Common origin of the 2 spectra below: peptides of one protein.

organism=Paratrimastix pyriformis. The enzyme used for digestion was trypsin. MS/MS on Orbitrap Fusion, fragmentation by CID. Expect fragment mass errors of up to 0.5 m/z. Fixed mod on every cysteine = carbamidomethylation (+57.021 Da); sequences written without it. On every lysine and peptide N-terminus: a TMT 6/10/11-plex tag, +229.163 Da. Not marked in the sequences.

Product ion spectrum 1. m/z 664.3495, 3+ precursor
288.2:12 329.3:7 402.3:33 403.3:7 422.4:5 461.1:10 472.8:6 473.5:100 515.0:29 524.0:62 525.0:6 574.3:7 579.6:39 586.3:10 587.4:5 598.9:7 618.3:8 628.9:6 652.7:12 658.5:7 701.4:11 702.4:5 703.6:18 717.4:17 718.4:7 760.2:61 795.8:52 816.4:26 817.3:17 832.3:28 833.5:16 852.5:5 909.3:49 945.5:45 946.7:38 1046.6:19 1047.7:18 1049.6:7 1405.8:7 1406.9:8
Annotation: 288.2: y2; 329.3: b1; 402.3: y3; 403.3: y3 isotope; 473.5: y8 2+; 515.0: b8-H2O 2+ or y9-H2O 2+; 524.0: y9 2+ or b8 2+; 586.3: y5; 587.4: y5 isotope; 618.3: b4; 628.9: y11-H2O 2+; 658.5: p-H2O 3+; 701.4: y6; 702.4: y6 isotope; 703.6: b11 2+; 717.4: b5; 718.4: b5 isotope; 760.2: b12 2+; 795.8: b13 2+; 816.4: y7; 817.3: y7 isotope; 832.3: b6 or y15 2+; 852.5: b14 2+; 909.3: b15 2+; 945.5: y8 or b7; 1046.6: b8 or y9; 1405.8: b11
Best candidate: VTMGVDITEDDIANIR (prob. 0.99)

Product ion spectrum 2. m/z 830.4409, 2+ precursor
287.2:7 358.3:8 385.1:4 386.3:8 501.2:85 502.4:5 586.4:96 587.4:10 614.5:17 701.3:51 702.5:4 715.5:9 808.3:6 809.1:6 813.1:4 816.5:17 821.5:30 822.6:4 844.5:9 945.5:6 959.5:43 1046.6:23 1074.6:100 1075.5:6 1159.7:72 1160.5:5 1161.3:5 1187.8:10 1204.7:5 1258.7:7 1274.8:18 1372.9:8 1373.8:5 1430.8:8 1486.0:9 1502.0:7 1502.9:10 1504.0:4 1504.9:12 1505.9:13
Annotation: 287.2: b1; 358.3: a2; 386.3: b2; 501.2: b3; 502.4: b3 isotope; 586.4: y5; 587.4: y5 isotope; 614.5: b4; 701.3: y6; 702.5: y6 isotope; 715.5: b5; 816.5: y7; 821.5: p-H2O 2+; 844.5: b6; 945.5: y8; 959.5: b7; 1046.6: y9; 1074.6: b8; 1075.5: b8 isotope; 1159.7: y10; 1160.5: y10 isotope; 1187.8: b9; 1258.7: b10; 1274.8: y11; 1372.9: b11; 1486.0: b12
Best candidate: GVDITEDDIANIR (prob. 0.99)

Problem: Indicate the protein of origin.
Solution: Nucleolar protein 58 (PAPYR_4660, A0ABQ8URK7).

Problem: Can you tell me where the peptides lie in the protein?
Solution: VTMGVDITEDDIANIR (234-249), GVDITEDDIANIR (237-249).

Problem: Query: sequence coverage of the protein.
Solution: 4% of the sequence (16 out of 445 residues).